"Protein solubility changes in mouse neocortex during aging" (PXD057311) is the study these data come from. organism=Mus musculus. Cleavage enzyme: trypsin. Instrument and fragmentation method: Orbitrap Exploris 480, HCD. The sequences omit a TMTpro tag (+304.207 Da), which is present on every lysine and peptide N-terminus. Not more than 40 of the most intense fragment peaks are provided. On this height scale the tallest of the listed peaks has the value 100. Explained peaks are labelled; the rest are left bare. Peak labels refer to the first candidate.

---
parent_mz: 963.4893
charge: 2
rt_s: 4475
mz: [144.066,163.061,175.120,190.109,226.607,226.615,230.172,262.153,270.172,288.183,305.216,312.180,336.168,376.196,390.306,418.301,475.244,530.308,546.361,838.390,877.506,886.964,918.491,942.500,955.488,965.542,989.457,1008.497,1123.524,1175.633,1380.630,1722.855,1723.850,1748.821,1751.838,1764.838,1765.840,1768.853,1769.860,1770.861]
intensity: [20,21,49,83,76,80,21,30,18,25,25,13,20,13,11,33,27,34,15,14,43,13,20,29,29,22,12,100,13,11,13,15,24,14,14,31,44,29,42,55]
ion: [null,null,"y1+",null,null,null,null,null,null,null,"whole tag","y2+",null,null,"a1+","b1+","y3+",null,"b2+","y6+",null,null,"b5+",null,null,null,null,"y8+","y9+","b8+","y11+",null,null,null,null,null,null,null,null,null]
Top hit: LQQEDGISFEYHR (probable, 90%)
Modified residues: only the fixed ones
Precursor error: +1.9 ppm
Explained intensity: 29%
Cleavages seen: 9 of 12
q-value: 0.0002
From protein: Carboxypeptidase E (Cpe, Q00493)
Organism: Mus musculus
Order taken from the database: Q3-E4, G6-I7, F9-E10